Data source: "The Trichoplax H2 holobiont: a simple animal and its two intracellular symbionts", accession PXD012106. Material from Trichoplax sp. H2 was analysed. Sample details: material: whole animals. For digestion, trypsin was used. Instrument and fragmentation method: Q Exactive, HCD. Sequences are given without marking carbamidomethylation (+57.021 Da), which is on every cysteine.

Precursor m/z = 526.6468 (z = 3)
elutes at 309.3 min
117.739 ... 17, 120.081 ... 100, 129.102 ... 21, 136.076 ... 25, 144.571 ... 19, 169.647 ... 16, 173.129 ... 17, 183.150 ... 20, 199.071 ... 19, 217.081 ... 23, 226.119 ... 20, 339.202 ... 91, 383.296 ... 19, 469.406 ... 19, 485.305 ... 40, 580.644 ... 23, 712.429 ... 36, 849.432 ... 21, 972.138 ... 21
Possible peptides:
1. DTVPLQVLINPQLK, probability 60%
2. another sequence or form, probability 40%
Observed mass: 1576.919 Da
Annotated peaks:
y4	485.31
y6	712.43
b2	217.08
y1-H2O	129.10
b2-H2O	199.07
int. PLQ	339.20